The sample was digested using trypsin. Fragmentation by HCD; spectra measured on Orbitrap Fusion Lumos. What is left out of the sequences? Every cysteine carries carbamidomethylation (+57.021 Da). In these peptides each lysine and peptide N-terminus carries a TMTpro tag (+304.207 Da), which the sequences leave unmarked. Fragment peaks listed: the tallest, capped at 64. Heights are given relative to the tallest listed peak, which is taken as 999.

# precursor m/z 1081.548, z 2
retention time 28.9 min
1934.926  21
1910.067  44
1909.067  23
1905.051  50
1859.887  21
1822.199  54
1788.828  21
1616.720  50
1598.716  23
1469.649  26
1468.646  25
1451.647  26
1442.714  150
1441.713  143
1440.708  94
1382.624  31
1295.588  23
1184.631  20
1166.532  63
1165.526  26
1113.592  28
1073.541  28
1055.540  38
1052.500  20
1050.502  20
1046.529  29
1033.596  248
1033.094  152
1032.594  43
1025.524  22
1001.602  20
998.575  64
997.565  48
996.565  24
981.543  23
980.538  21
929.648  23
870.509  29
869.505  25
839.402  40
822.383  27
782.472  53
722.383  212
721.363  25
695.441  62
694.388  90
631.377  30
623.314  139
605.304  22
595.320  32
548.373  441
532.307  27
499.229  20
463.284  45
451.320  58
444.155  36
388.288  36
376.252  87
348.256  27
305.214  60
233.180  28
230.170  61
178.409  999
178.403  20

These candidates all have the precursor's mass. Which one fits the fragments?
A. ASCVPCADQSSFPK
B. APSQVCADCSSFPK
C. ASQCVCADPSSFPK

Answer: A
Ion matches (b and y): 13 for A, 6 for B and 7 for C.

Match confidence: near certain
Peak labels: intact tag = 305.21; a1 = 348.26; b1 = 376.25; internal-PCAD = 444.16; y1 = 451.32; b2 = 463.28; y2 = 548.37; a3 = 595.32; b3-H2O = 605.30; b3 = 623.31; a4 = 694.39; y3 = 695.44; b4 = 722.38; y4 = 782.47; y5 = 869.51; y6-NH3 = 980.54; y6-NH3 iso1 = 981.54; y6 = 997.57; b7 = 1050.50; b8 = 1165.53; y10 = 1440.71; y10 iso1 = 1441.71; y10 iso2 = 1442.71